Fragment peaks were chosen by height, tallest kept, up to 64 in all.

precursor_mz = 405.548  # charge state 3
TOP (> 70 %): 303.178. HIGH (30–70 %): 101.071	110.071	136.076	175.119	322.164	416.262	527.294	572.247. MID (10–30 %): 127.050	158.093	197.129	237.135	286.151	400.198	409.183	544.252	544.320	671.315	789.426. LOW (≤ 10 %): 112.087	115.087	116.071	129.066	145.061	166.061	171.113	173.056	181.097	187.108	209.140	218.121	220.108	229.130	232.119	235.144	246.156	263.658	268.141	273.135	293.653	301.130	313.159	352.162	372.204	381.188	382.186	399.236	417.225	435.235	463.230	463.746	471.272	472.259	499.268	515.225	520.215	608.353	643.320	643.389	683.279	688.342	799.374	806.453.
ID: GDVHYVQIGAR, 99%
Elemental formula: C53H83N17O16
Theoretical neutral mass: 1213.6204 Da
Share of listed intensity explained: 78%
Precursor neutral mass: 1213.622 Da
Residues the ladder does not order: G1-D2
Matched peaks:
175.119 → y1 +R
246.156 → y2 +A
303.178 → y3 +G
416.262 → y4 +I
544.320 → y5 +Q
643.389 → y6 +V
806.453 → y7 +Y
472.259 → y8^2 +H
173.056 → b2 +GD
409.183 → b4 +VH
572.247 → b5 +Y
671.315 → b6 +V
799.374 → b7 +Q
158.093 → y1-NH3
229.130 → y2-NH3
286.151 → y3-NH3
399.236 → y4-NH3
527.294 → y5-NH3
789.426 → y7-NH3
463.746 → y8-NH3^2
145.061 → a2
381.188 → a4
544.252 → a5
643.320 → a6
129.066 → int GA
171.113 → int IG
209.140 → int VH-CO
237.135 → int VH
273.135 → int HY-CO
301.130 → int HY
352.162 → int DVH
400.198 → int VHY
499.268 → int VHYV
515.225 → int DVHY
101.071 → imm Q
110.071 → imm H
112.087 → imm R-NH3
136.076 → imm Y

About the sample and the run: The digesting enzyme was trypsin. Spectra were acquired by HCD fragmentation.